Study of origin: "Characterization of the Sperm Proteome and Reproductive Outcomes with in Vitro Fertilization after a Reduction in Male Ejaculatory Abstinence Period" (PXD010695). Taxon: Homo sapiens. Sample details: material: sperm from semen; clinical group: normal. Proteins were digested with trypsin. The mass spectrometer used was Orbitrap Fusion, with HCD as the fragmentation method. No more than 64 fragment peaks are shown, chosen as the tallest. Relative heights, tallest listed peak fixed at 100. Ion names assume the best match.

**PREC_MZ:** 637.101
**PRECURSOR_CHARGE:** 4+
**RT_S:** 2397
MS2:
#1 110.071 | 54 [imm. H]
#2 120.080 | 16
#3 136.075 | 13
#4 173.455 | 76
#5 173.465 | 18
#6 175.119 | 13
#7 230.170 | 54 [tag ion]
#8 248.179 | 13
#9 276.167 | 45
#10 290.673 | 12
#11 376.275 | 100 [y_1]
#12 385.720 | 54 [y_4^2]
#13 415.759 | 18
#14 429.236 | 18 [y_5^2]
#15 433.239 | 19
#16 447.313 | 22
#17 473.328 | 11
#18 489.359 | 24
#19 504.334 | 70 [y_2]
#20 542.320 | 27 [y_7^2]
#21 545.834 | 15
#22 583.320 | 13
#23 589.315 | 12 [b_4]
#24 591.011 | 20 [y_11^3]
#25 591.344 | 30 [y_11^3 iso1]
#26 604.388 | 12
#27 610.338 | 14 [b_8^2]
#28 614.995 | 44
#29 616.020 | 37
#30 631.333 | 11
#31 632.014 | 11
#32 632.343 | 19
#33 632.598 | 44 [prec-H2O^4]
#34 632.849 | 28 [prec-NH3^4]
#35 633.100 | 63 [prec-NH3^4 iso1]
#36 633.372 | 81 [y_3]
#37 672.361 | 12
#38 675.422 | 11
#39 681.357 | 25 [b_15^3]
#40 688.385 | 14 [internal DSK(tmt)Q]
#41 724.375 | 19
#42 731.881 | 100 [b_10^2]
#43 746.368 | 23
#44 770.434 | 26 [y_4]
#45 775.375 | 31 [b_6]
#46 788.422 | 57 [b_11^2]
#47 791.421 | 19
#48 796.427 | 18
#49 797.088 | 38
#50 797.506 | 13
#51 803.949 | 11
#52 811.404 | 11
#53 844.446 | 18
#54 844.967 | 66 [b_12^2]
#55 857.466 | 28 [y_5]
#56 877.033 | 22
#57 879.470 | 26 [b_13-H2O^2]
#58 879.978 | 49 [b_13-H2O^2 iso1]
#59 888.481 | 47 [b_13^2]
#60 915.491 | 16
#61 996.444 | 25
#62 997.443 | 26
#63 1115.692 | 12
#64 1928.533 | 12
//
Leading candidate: (tmt)-SGQSADSK(tmt)QDLLSHEQK(tmt) (firm)
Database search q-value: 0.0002
Neutral mass: 2544.375 Da